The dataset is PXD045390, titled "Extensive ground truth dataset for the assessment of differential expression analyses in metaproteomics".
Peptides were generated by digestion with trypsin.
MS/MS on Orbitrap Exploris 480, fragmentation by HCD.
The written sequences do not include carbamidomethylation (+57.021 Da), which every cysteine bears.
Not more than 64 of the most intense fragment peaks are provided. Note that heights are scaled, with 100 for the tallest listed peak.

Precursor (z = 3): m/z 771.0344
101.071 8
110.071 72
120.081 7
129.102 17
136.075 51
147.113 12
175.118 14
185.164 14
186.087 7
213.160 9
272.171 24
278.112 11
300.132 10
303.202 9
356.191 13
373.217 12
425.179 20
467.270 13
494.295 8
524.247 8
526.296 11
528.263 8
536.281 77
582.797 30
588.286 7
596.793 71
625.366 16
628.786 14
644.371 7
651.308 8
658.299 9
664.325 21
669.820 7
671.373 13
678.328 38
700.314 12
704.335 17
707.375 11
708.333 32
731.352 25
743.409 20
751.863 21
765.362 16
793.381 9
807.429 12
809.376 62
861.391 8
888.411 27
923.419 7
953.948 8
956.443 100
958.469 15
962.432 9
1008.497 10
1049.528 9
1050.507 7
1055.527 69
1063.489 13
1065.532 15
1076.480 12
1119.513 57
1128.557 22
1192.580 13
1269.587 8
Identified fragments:
| m/z | ion |
|---|---|
| 175.118 | y1+ |
| 373.217 | y3+ |
| 536.281 | y4+ |
| 651.308 | y5+ |
| 708.333 | y6+ |
| 809.376 | y7+ |
| 956.443 | y8+ |
| 1119.513 | y9+ |
| 628.786 | y10++ |
| 1050.507 | y17++ |
| 467.270 | b4+ |
| 1055.527 | b9+ |
| 528.263 | b9++ |
| 1192.580 | b10+ |
| 596.793 | b10++ |
| 678.328 | b11++ |
| 751.863 | b12++ |
| 888.411 | b15++ |
| 356.191 | y3-NH3+ |
| 588.286 | b10-NH3++ |
| 669.820 | b11-NH3++ |
| 793.381 | b13-H2O++ |
| 765.362 | p-NH3+++ |
| 101.071 | immonium Q |
| 110.071 | immonium H |
| 120.081 | immonium F |
| 136.075 | immonium Y |
Ranked matches:
- NPVRPQFTDHYFTGDYPTR	high, 99%
Modified residues: none
Chemical formula: C105H147N29O31
Calculated mass: 2310.0818 Da
Intensity explained: 63%
Bonds covered: 11 of 18
Measured neutral mass: 2310.081 Da